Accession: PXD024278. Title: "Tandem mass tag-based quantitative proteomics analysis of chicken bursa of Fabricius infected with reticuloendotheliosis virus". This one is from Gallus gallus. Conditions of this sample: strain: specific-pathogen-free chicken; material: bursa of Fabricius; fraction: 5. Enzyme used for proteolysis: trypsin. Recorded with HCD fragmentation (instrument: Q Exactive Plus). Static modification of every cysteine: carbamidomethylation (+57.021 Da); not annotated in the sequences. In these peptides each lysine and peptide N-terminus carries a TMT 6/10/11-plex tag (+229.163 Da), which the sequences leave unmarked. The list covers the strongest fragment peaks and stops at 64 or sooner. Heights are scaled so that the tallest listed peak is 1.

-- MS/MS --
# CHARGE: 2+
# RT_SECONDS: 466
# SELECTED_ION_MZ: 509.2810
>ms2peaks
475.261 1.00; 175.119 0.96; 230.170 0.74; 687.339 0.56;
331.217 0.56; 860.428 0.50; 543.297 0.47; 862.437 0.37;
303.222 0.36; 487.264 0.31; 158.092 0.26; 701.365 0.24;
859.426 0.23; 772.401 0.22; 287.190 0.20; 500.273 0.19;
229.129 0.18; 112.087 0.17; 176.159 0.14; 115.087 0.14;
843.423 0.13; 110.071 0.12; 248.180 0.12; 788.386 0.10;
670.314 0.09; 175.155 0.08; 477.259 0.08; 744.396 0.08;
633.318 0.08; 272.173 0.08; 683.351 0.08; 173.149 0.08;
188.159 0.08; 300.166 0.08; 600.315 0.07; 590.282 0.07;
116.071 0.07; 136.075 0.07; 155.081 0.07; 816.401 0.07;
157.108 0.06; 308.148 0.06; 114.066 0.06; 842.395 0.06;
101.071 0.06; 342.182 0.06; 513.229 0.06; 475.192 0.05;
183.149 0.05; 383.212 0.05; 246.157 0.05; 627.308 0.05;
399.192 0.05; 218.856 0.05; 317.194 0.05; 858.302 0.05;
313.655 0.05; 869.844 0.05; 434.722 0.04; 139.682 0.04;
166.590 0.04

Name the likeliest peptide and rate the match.
TPN(+0.98)GTAAR (very strong)

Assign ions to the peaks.
| m/z | ion |
|---|---|
| 112.087 | imm. R-NH3 |
| 157.108 | y(1)-H2O |
| 158.092 | y(1)-NH3 |
| 175.119 | y(1) |
| 229.129 | y(2)-NH3 |
| 230.170 | cleaved tag |
| 246.157 | y(2) |
| 300.166 | y(3)-NH3 |
| 303.222 | a(1) |
| 317.194 | y(3) |
| 331.217 | b(1) |
| 475.261 | y(5) |
| 500.273 | p-H2O^2+ |
| 513.229 | int PN(+0.98)GTAA |
| 543.297 | b(3) |
| 590.282 | y(6) |
| 600.315 | b(4) |
| 670.314 | y(7)-NH3 |
| 683.351 | b(5)-H2O |
| 687.339 | y(7) |
| 701.365 | b(5) |
| 772.401 | b(6) |

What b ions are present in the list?
b1, b3, b4, b5 and b6.

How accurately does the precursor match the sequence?
Error in ppm: +2.0 (calculated m/z 509.2800).

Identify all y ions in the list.
y1, y2, y3, y5, y6 and y7.

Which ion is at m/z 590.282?
The peak at m/z 590.282 is y(6): the last 6 residues (NGTAAR), charge 1+.